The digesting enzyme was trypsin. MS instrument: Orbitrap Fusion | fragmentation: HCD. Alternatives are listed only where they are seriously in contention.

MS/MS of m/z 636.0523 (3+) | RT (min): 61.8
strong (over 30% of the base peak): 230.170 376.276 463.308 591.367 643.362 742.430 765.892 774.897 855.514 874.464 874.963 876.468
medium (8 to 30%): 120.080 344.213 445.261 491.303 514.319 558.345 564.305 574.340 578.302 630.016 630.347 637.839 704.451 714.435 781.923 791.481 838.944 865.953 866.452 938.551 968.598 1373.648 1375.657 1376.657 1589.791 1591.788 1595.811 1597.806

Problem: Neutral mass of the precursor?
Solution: 1905.135 Da, from (m/z − 1.00728) × 3.

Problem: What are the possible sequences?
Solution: [+229.1629]-GNLEVLLFSIQSK[+229.1629] - 98%

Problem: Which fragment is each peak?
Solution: 120.080 = imm(F); 230.170 = cleaved tag; 344.213 = y(4)-NH3++; 376.276 = y(1); 463.308 = y(2); 514.319 = b(3); 574.340 = y(3)-NH3; 591.367 = y(3); 643.362 = b(4); 704.451 = y(4); 714.435 = a(5); 742.430 = b(5); 791.481 = y(5); 855.514 = b(6); 938.551 = y(6); 968.598 = b(7)

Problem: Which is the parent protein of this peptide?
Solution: Spectrin, beta, non-erythrocytic 4 (Sptbn4, A0A0G2K677), residues 416 to 428.

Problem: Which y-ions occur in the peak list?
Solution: y1, y2, y3, y4, y5 and y6.